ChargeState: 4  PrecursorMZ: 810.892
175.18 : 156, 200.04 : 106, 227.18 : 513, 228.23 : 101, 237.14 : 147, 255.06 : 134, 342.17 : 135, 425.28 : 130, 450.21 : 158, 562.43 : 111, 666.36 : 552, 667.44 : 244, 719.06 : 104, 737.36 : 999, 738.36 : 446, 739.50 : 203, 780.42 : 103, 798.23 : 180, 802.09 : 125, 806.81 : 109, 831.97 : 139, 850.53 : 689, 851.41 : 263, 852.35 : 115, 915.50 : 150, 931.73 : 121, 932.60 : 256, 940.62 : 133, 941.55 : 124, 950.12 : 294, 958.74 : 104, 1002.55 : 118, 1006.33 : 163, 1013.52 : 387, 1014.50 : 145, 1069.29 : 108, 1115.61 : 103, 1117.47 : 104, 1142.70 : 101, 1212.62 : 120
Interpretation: (+42.01)-VLSTNTDDNIGGAHFTETLAQYLASEFQR
Confidence: 80%
Alternative assignments: n/a
Observed mass: 3239.539 Da
Identified fragments: y1 175.18, a2 227.18, b2-H2O 237.14, b2 255.06, b3 342.17, b4-H2O 425.28, y3 450.21, y5 666.36, y5 isotope 667.44, y6 737.36, y6 isotope 738.36, y7 850.53, y7 isotope 851.41, b18++ 958.74, b9 1002.55, y8 1013.52, y8 isotope 1014.50, b10 1115.61, y10 1212.62

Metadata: Species in the dataset: Homo sapiens and Mus musculus. Protease: trypsin. The peptide ions were fragmented by HCD; the mass spectrometer was Orbitrap Fusion Lumos. Fragment m/z values are accurate only to about 0.5.